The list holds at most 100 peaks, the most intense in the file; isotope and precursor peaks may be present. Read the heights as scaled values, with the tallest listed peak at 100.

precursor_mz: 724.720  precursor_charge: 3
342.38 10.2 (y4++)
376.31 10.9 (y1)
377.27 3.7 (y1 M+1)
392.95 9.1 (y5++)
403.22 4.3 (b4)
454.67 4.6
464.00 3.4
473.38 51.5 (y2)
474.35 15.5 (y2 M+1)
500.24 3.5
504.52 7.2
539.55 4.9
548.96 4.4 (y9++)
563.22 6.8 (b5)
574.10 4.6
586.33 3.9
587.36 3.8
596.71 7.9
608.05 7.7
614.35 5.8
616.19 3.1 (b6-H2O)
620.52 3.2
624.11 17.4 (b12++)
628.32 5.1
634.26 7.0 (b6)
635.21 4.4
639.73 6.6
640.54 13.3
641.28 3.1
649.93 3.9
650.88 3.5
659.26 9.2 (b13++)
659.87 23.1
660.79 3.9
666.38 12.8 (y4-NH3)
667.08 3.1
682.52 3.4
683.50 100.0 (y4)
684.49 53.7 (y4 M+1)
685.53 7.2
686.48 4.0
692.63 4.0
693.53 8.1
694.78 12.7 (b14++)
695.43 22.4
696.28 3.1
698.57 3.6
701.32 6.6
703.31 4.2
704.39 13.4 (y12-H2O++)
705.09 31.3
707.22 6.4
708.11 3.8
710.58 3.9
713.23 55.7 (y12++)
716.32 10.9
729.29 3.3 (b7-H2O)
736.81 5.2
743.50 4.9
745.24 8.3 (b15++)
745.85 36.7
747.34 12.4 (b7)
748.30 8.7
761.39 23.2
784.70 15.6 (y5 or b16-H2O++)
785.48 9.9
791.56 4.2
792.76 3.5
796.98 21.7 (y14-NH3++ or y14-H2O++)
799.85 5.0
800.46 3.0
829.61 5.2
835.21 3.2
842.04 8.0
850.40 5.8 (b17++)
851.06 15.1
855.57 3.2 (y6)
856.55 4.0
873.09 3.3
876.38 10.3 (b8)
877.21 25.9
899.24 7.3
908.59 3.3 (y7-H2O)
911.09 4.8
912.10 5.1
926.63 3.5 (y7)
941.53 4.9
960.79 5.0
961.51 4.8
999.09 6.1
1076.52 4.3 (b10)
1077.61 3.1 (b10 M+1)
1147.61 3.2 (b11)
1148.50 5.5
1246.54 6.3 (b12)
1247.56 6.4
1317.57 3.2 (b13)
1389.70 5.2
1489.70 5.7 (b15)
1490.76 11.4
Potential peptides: {"GTDEC[Carbamidomethyl]AIESIAVAATPIPK[TMT6plex]": "99%"}
PTMs: carbamidomethylation on C5 and a TMT 6/10/11-plex tag on K19
Bonds covered: 13 of 18
Protein match: Dipeptidyl peptidase 1 (CTSC, P53634)
Position in protein: 444-462
Organism: Homo sapiens
Precursor neutral mass: 2171.138 Da
Residues the ladder does not order: G1-E4, S9-I10, P16-I17

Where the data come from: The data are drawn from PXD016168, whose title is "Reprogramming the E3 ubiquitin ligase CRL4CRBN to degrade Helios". The sample is from Homo sapiens. Sample conditions: run type: fraction series; strain: Jurkat; material: cells; health: T-cell acute lymphoblastic leukemia cell line; time: 4 hours; tmt channels: vehicle (DMSO) x3, ALV1 1 µM, ALV2 1 µM; fraction: 23. Protease used: trypsin. Fragment spectra were generated by CID and measured on Orbitrap Fusion Lumos. Low-resolution MS/MS; allow 0.5 m/z on fragment masses.